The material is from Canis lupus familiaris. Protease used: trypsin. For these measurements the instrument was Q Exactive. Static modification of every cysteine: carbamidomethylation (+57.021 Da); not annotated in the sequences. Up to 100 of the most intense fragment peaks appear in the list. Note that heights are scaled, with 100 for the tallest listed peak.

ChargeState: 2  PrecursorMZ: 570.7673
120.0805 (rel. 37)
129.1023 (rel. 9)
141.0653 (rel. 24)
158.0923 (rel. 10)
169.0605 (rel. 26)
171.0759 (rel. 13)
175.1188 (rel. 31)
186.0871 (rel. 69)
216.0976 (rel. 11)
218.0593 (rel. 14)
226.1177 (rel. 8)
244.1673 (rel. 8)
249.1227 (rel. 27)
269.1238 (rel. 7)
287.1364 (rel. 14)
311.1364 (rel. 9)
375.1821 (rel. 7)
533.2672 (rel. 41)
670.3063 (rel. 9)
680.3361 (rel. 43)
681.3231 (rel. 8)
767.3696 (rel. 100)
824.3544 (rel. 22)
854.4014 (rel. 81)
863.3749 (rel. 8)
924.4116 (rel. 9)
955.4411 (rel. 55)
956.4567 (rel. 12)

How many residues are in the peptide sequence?
The peptide is 10 residues long.

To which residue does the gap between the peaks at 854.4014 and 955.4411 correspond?
The two peaks differ by 101.0397; this matches threonine (T), residue mass 101.0477.

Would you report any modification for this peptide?
No modifications to list.

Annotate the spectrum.
175.1188 y1; 533.2672 y4; 680.3361 y5; 767.3696 y6; 854.4014 y7; 955.4411 y8; 186.0871 b2; 287.1364 b3; 375.1821 y6-H2O²⁺; 169.0605 b2-NH3; 269.1238 b3-H2O; 158.0923 a2; 216.0976 internal-NT; 249.1227 internal-FT; 120.0805 imm F

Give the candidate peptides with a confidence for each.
{"ANTSSFTQER": "near certain, 99%"}

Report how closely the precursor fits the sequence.
The expected m/z is 570.7676, making the error -0.6 ppm.

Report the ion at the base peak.
m/z 767.3696 is y6: the last 6 residues (SFTQER), charge 1+.

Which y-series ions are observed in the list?
y1, y4, y5, y6, y7 and y8.